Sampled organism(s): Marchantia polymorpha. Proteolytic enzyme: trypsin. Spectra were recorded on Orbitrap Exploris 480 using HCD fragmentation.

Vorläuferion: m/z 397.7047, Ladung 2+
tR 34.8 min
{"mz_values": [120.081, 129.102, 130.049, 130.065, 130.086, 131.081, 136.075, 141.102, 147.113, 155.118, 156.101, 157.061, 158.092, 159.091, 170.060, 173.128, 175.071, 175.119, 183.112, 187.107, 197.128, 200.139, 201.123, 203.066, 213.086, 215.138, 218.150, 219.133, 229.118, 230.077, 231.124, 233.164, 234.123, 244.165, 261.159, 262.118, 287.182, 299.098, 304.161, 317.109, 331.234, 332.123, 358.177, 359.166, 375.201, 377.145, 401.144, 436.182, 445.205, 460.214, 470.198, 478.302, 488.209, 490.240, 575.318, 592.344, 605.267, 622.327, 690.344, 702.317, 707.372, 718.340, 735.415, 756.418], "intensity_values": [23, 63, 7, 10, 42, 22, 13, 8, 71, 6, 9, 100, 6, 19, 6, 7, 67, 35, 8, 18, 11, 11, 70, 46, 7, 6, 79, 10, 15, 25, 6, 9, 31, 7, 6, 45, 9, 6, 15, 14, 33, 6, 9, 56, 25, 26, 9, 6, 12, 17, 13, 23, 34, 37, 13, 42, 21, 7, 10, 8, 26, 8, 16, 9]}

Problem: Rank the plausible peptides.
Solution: SDNFIAK (confident)

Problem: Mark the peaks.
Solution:
m/z 120.081: immonium F
m/z 129.102: y1-H2O
m/z 130.086: y1-NH3
m/z 147.113: y1
m/z 175.071: a2
m/z 200.139: y2-H2O
m/z 201.123: y2-NH3
m/z 203.066: b2
m/z 218.150: y2
m/z 299.098: b3-H2O
m/z 317.109: b3
m/z 331.234: y3
m/z 375.201: NFI internal
m/z 377.145: DNF internal
m/z 478.302: y4
m/z 575.318: y5-NH3
m/z 592.344: y5
m/z 690.344: y6-NH3
m/z 707.372: y6

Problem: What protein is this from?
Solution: Pectinesterase (AXG93_812s1110, A0A176W094), residues 166 to 172.

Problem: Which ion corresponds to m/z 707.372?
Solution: The peak at m/z 707.372 is y6: the last 6 residues (DNFIAK), charge 1+.

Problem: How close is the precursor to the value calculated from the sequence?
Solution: The m/z calculates to 397.7058, so the error is -2.7 ppm.